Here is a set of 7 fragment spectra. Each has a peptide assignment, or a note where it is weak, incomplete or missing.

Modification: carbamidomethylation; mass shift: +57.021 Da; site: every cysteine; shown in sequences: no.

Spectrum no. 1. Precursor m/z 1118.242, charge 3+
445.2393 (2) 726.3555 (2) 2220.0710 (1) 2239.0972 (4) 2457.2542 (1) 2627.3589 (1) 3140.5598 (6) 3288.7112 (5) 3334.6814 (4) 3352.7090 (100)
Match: VIHDNFGIVEGLM[Oxidation]TTVHAITATQKTVDGPSGK [60%]
Ion assignments: 445.2393: y5+; 726.3555: b6+; 2457.2542: y24+; 2627.3589: y26+; 3140.5598: y30+; 3352.7090: precursor+

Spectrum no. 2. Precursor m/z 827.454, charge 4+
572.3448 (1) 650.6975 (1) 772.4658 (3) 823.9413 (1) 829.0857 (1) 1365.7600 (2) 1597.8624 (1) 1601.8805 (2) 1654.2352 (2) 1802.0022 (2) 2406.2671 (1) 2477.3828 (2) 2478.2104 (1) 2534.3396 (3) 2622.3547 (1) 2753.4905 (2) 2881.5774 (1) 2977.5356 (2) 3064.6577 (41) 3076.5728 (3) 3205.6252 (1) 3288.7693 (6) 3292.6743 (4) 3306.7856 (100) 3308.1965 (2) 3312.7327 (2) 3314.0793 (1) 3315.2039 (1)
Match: LEPSKITKFENAFLSHVISQHQSLLGNIR [90%]
Ion assignments: 572.3448: y5+; 772.4658: y7+; 1365.7600: y12+; 1601.8805: y14+; 1802.0022: y16+; 2622.3547: b23+; 3064.6577: y27+; 3306.7856: precursor+

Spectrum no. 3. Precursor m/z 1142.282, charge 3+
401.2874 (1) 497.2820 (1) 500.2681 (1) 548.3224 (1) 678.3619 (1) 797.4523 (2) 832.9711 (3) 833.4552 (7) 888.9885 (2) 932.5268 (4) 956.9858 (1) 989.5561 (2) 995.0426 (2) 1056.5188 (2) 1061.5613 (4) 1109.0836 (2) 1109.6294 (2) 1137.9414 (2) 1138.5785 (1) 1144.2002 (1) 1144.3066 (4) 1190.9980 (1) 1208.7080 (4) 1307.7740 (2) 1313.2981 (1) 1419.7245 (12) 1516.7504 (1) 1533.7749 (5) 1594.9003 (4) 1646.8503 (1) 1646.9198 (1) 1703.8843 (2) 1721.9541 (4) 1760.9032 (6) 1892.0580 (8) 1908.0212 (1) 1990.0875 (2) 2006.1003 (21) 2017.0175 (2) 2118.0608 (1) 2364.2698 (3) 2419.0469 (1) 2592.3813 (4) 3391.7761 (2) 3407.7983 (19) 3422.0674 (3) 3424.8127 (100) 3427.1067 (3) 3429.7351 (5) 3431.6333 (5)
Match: VFHLLGVETLVVTNAAGGLNPNFEVGDIM[Oxidation]LIR [99%]
Ion assignments: 401.2874: y3+; 497.2820: b4+; 548.3224: y4+; 797.4523: b15++; 832.9711: b16++; 833.4552: y7+; 932.5268: y8+; 995.0426: b20-NH3++; 1061.5613: y9+; 1109.6294: b10+; 1208.7080: b11+; 1307.7740: b12+; 1419.7245: y12+; 1516.7504: y13-NH3+; 1533.7749: y13+; 1646.8503: y14+; 1646.9198: b16-H2O+; 1703.8843: y15+; 1721.9541: b17+; 1760.9032: y16+; 1892.0580: b19+; 2006.1003: b20+; 2017.0175: y19+; 2118.0608: y20+; 2364.2698: b23+; 2592.3813: b25+; 3424.8127: precursor+

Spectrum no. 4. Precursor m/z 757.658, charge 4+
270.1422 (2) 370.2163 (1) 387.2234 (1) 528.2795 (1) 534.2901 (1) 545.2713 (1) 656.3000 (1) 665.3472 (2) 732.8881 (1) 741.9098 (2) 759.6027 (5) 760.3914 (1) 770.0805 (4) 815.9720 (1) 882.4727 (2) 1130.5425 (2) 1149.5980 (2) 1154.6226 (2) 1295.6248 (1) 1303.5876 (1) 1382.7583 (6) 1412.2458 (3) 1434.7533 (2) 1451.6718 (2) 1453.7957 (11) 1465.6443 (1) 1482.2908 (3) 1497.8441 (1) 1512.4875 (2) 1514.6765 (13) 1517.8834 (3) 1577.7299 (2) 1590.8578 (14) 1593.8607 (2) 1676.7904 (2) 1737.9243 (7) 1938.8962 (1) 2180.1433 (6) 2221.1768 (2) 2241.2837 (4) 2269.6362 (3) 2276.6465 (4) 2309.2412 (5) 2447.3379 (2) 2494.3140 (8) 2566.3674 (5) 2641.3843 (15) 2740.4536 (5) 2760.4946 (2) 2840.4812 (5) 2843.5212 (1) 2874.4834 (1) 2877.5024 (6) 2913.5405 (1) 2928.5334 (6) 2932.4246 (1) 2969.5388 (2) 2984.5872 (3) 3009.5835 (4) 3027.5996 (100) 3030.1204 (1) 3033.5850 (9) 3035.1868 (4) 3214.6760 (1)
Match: VSTVFWKSGNALFHASTLHRLYHLSR [90%]
Ion assignments: 270.1422: b3-H2O+; 387.2234: b4+; 534.2901: b5+; 545.2713: b10-NH3++; 732.8881: y25++++; 770.0805: y20+++; 1154.6226: y20++; 1382.7583: y11+; 1412.2458: y24-H2O++; 1453.7957: y12+; 1590.8578: y13+; 1737.9243: y14+; 2180.1433: y19+; 2494.3140: y21+; 2641.3843: y22+; 2740.4536: y23+; 2928.5334: y25+; 3027.5996: precursor+

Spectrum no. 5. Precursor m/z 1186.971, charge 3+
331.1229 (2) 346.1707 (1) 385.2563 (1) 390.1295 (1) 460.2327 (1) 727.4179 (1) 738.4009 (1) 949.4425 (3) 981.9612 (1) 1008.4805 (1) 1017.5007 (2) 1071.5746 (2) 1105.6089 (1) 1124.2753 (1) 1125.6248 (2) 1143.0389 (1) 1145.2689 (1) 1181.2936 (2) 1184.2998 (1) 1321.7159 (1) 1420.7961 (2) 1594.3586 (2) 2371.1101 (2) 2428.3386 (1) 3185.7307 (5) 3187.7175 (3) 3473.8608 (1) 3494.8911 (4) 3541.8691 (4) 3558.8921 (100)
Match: STGGAPTFNVTVTM[Oxidation]TAKTLVLLMGKEGVHGGLINK [30%] or STGGAPTFNVTVTMTAKTLVLLM[Oxidation]GKEGVHGGLINK [25%]
Ion assignments (top candidate): 1124.2753: y33+++; 1181.2936: precursor-NH3+++; 1321.7159: y13-H2O+; 1420.7961: y27++; 3185.7307: b32+; 3558.8921: precursor+

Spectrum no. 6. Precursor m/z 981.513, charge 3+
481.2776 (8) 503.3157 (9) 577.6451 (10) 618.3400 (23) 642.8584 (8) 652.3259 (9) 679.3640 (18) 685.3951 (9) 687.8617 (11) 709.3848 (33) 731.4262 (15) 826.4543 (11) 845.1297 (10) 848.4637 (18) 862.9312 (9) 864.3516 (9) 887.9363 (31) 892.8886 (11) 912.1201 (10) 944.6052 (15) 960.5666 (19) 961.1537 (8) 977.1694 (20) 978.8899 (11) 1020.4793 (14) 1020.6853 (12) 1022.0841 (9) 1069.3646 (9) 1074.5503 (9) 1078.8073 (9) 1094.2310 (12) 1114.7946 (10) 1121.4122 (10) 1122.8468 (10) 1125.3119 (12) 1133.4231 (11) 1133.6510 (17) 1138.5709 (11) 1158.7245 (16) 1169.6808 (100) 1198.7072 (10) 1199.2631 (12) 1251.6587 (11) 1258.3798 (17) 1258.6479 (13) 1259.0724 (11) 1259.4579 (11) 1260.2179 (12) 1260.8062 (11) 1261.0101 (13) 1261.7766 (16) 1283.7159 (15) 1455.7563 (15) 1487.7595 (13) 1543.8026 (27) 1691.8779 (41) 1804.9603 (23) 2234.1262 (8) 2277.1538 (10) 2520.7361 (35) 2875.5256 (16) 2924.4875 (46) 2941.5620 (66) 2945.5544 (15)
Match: VEAPQALSENVLFGM[Oxidation]GNPLLDISAVVDK [90%]
Ion assignments: 618.3400: y6+; 709.3848: b7+; 731.4262: y7+; 1138.5709: b11+; 1169.6808: y11+; 1251.6587: b12+; 1283.7159: y12+; 1455.7563: b14+; 1487.7595: y14+; 1691.8779: y16+; 1804.9603: y17+; 2234.1262: y21+

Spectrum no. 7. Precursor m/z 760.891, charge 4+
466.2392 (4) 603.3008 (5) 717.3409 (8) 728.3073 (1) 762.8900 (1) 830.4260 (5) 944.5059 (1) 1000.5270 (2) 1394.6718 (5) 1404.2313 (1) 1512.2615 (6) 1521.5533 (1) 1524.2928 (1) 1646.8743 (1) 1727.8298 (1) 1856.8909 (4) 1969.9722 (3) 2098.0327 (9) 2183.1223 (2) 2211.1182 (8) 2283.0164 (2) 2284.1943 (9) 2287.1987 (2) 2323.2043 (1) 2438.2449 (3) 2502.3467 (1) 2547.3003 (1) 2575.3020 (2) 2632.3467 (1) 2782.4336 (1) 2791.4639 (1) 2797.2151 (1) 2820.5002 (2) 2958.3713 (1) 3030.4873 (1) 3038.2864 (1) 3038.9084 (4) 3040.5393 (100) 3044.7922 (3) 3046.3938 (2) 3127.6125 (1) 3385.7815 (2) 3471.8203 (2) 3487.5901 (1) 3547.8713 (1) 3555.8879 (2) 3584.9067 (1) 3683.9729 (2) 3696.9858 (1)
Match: TYEIWHRRHDYWLLAGIINHGYAR [90%]
Ion assignments: 466.2392: y4+; 603.3008: y5+; 717.3409: y6+; 830.4260: y7+; 1000.5270: y9+; 1394.6718: b10+; 1646.8743: y14+; 1856.8909: b13+; 1969.9722: b14+; 2098.0327: b16+; 2183.1223: a17+; 2211.1182: b17+; 2438.2449: b19+; 2547.3003: a20+; 2575.3020: b20+; 3040.5393: precursor+

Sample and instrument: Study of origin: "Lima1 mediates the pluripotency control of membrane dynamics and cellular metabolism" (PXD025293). The specimen is from Mus musculus. Protein cleavage by trypsin. Acquisition instrument: timsTOF Pro. Peaks come from MaxQuant's processed lists, in which most multiply charged fragments are given as 1+.